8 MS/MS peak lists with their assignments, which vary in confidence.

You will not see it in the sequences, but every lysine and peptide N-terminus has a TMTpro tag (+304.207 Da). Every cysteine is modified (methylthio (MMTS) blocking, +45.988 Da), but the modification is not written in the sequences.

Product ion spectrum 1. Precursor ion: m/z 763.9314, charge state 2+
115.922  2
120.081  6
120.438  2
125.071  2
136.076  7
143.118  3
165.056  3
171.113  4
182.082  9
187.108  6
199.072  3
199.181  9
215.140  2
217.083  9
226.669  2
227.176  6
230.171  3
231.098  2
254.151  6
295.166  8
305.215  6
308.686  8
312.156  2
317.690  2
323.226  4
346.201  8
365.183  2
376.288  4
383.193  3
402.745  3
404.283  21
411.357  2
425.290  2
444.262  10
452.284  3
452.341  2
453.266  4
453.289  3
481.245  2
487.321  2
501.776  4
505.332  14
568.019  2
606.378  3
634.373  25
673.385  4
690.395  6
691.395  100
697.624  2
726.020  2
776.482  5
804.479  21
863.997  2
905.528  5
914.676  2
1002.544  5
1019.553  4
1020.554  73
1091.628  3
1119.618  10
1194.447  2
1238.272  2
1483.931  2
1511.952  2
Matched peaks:
mz,ion
182.082,y(1)+
295.166,y(2)+
404.283,b(1)+
505.332,b(2)+
634.373,b(3)+
691.395,b(4)+
804.479,b(5)+
905.528,b(6)+
1020.554,b(7)+
1119.618,b(8)+
487.321,b(2)-H2O+
673.385,b(4)-H2O+
1002.544,b(7)-H2O+
376.288,a(1)+
606.378,a(3)+
776.482,a(5)+
1091.628,a(8)+
143.118,GL-CO internal
171.113,GL internal
199.072,TD-H2O internal
199.181,IL-CO internal
215.140,LT internal
217.083,TD internal
227.176,IL internal
231.098,TE internal
136.076,immonium Y
305.215,whole tag
First choice: VTEGLTDVILY, 0.99
Matched intensity: 74%
Termini: one end was not made by the enzyme

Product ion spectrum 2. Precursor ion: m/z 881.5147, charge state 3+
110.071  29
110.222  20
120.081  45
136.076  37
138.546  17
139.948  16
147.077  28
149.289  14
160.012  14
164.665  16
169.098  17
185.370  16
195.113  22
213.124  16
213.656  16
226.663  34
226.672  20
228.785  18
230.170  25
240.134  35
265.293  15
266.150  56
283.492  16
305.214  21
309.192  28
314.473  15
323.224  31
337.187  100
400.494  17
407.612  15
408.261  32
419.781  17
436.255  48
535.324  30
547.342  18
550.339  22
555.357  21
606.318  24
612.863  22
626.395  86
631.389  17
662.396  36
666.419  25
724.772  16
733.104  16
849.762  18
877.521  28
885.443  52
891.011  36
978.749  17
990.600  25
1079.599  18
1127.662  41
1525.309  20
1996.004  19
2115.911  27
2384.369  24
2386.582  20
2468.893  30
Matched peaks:
mz,ion
666.419,y(7)+
555.357,b(2)+
626.395,b(3)+
877.521,b(6)+
990.600,b(7)+
1127.662,b(8)+
612.863,b(9)++
662.396,b(10)++
891.011,b(15)++
240.134,PAA internal
266.150,APP internal
337.187,PPAA internal
436.255,PPAAV internal
535.324,PPAAVV internal
110.071,immonium H
120.081,immonium F
305.214,whole tag
First choice: HLAPPGLHPVPGGVFPVPPAAVVL, 0.90
Matched intensity: 43%
Termini: one end was not made by the enzyme

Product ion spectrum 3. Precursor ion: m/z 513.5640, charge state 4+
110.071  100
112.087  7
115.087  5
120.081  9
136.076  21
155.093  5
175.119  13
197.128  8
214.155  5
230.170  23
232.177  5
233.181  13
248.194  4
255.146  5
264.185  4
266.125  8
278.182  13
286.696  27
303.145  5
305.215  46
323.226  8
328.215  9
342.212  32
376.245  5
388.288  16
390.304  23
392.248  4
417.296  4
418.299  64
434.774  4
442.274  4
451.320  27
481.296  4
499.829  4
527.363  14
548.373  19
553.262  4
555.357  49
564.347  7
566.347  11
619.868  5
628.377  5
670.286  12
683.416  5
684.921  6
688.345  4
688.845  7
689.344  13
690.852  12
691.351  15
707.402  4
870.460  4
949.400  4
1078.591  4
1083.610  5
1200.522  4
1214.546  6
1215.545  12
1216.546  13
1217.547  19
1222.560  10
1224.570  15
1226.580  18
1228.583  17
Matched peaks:
mz,ion
451.320,y(1)+
566.347,y(2)+
499.829,y(3)++
564.347,y(4)++
628.377,y(5)++
684.921,y(6)++
418.299,b(1)+
555.357,b(2)+
278.182,b(2)++
683.416,b(3)+
342.212,b(3)++
619.868,y(5)-NH3++
390.304,a(1)+
527.363,a(2)+
266.125,HQ internal
110.071,immonium H
305.215,whole tag
First choice: IHQLQEKDK, 0.99
Matched intensity: 49%
Termini: one end was not made by the enzyme

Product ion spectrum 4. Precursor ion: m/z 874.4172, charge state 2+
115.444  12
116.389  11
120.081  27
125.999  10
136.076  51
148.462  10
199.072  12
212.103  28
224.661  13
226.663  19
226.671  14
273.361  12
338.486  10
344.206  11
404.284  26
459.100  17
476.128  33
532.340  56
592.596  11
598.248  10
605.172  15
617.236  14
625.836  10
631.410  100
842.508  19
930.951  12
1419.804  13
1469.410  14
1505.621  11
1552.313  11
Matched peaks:
mz,ion
404.284,b(1)+
532.340,b(2)+
631.410,b(3)+
842.508,b(5)+
212.103,PN internal
476.128,PNCD internal
605.172,PNCDE internal
120.081,immonium F
136.076,immonium Y
First choice: VQVPNCDEIFYA, 0.55

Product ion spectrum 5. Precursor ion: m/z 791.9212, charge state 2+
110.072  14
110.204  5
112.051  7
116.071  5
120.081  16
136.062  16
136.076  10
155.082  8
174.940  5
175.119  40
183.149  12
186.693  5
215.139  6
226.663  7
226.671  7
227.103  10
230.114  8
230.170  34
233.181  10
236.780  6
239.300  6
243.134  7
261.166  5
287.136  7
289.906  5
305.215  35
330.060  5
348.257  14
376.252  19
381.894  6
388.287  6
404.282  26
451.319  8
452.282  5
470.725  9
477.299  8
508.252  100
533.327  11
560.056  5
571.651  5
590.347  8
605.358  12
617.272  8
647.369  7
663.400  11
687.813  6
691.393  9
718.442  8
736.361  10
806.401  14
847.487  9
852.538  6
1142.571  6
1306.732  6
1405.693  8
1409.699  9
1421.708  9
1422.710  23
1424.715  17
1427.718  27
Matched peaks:
mz,ion
175.119,y(1)+
508.252,y(4)+
736.361,y(6)+
376.252,b(1)+
477.299,b(2)+
605.358,b(3)+
718.442,b(4)+
847.487,b(5)+
287.136,y(2)-NH3+
348.257,a(1)+
120.081,immonium F
305.215,whole tag
First choice: ATQLELDGFER, 0.99
Matched intensity: 38%
Termini: one end was not made by the enzyme

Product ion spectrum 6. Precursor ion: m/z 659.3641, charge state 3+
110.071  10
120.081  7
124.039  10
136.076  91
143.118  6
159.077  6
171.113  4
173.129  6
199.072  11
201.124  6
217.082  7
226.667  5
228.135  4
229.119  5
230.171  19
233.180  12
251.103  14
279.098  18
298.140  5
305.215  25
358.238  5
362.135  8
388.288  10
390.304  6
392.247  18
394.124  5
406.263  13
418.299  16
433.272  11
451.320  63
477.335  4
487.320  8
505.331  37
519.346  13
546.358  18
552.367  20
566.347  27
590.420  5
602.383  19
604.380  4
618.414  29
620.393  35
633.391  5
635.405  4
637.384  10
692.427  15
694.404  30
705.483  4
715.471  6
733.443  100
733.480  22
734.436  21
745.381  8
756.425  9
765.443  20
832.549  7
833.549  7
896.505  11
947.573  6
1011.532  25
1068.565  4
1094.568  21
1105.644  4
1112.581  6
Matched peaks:
mz,ion
451.320,y(1)+
566.347,y(2)+
637.384,y(3)+
694.404,y(4)+
765.443,y(5)+
392.247,b(1)+
505.331,b(2)+
618.414,b(3)+
733.443,b(4)+
896.505,b(5)+
1011.532,b(6)+
1112.581,b(7)+
487.320,b(2)-H2O+
1094.568,b(7)-H2O+
477.335,a(2)+
590.420,a(3)+
143.118,VA-CO internal
171.113,VA internal
173.129,TV-CO internal
199.072,DT-H2O internal
201.124,TV internal
217.082,DT internal
228.135,VAG internal
229.119,LD internal
251.103,DY-CO internal
279.098,DY internal
394.124,DYD internal
136.076,immonium Y
305.215,whole tag
First choice: SLLDYDTVAGADK, 0.99
Matched intensity: 62%
Termini: one end was not made by the enzyme

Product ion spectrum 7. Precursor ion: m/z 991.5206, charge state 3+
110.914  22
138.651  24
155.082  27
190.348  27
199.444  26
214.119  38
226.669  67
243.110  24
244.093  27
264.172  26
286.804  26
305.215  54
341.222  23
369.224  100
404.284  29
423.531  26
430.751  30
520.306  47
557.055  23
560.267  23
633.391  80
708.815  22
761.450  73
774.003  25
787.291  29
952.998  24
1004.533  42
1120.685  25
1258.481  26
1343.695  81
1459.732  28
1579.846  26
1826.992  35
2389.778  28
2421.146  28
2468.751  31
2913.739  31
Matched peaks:
mz,ion
369.224,y(3)+
1343.695,y(12)+
520.306,b(2)+
633.391,b(3)+
761.450,b(4)+
1004.533,b(6)+
305.215,whole tag
First choice: NTIQNEAVNLLDPGSSYLLQEPPR, 0.90
Matched intensity: 36%
Termini: one end was not made by the enzyme

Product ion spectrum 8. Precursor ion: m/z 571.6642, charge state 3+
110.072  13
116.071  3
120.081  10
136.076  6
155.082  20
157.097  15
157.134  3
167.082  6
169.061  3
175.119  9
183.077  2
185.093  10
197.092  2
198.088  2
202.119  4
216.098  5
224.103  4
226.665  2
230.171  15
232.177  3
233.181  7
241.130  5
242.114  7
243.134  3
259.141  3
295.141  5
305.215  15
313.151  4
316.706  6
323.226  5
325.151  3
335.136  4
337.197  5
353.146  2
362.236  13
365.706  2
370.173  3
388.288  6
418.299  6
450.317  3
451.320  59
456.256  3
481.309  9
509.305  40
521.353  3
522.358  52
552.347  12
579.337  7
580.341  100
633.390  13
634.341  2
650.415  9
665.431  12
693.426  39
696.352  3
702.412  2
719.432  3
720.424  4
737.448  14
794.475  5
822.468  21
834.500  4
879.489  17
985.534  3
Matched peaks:
mz,ion
451.320,y(1)+
522.358,y(2)+
650.415,y(3)+
737.448,y(4)+
834.500,y(5)+
362.236,b(1)+
509.305,b(2)+
580.341,b(3)+
693.426,b(4)+
822.468,b(5)+
879.489,b(6)+
633.390,y(3)-NH3+
719.432,y(4)-H2O+
720.424,y(4)-NH3+
481.309,a(2)+
552.347,a(3)+
665.431,a(4)+
794.475,a(5)+
155.082,GP internal
157.097,PS-CO internal
167.082,PS-H2O internal
185.093,PS internal
198.088,SQ-H2O internal
216.098,SQ internal
224.103,GPS-H2O internal
242.114,GPS internal
243.134,IE internal
295.141,PSQ-H2O internal
313.151,PSQ internal
370.173,GPSQ internal
120.081,immonium F
305.215,whole tag
First choice: GFAIEGPSQAK, 0.99
Matched intensity: 79%
Termini: one end was not made by the enzyme

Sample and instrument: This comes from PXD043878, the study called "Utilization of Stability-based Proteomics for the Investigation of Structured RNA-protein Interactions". Source species: Homo sapiens. Sample conditions: strain: LNCaP; material: nuclear lysate. Peptides were produced with trypsin as the protease. The fragmentation method was HCD, and the measurements were made on Orbitrap Exploris 480.